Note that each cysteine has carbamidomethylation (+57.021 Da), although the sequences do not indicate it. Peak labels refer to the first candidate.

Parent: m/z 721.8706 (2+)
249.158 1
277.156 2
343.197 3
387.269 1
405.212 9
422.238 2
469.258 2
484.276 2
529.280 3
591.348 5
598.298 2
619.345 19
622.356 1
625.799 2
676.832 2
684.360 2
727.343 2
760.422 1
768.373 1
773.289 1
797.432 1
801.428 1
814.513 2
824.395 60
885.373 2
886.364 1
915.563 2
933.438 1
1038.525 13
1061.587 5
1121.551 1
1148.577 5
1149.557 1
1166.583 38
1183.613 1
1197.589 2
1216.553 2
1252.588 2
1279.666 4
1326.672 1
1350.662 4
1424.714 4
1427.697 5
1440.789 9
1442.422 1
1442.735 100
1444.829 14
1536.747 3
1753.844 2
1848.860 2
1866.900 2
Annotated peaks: 469.258 y3 | 598.298 y4 | 727.343 y5 | 824.395 y6 | 1038.525 y7 | 1166.583 y8 | 1279.666 y9 | 277.156 b2 | 405.212 b3 | 619.345 b4 | 1121.551 b8 | 1148.577 y8-18 | 1149.557 y8-17 | 249.158 a2 | 591.348 a4 | 1442.735 precursor | 343.197 QK[hydroxyisobutyryl] internal
Match: YIQK[hydroxyisobutyryl]PEEFFR
ID confidence: high
Other contenders: nothing close
Chemical formula: C69H99N15O19
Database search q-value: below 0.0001
From protein: Interferon-induced very large GTPase 1 (Gvin1, Q80SU7)
Species: Mus musculus
Precursor neutral mass: 1441.727 Da

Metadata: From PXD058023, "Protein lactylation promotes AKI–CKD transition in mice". The sample analysed here came from Mus musculus. Experimental condition: material: kidney. Enzymatic digestion was performed using trypsin. Instrument used: timsTOF Pro. Processing: isotope clusters collapsed and converted to charge 1; other peaks left as measured.